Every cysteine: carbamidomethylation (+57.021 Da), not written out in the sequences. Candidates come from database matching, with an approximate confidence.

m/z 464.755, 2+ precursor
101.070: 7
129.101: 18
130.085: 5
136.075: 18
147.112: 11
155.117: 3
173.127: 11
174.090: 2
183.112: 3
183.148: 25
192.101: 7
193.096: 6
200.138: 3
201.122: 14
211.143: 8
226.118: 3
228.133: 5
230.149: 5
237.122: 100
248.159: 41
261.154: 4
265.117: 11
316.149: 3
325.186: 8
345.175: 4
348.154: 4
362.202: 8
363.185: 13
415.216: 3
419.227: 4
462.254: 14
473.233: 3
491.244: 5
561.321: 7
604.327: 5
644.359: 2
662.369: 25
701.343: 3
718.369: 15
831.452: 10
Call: PLNIETNK
How sure: 99%
Modified residues: none; Chemical formula: C40H69N11O14; Matched intensity: 54%; Species: Flavobacterium johnsoniae; Observed mass: 927.495 Da; Order not shown by the fragments: none
Marked peaks:
237.122 → y(4)-H2O++
183.148 → a(2)
129.101 → y(1)-H2O
718.369 → y(6)
147.112 → y(1)
831.452 → y(7)
211.143 → b(2)
325.186 → b(3)
362.202 → y(3)
228.133 → LN internal
604.327 → y(5)
491.244 → y(4)
130.085 → y(1)-NH3
261.154 → y(2)
345.175 → y(3)-NH3
701.343 → y(6)-NH3
200.138 → LN-CO internal
473.233 → y(4)-H2O

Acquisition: The sample derives from Flavobacterium johnsoniae UW101. Cells fractionated into membrane, soluble and culture fluid; SDS-PAGE, 12 gel bands excised, in-gel trypsin digestion; label-free LC-MS/MS on Orbitrap Fusion Lumos. Sample conditions: strain: UW101; material: soluble fraction; extract: SDS-PAGE gel bands, trypsin digest. Peptides were produced with trypsin as the protease. The instrument used was Orbitrap Fusion Lumos.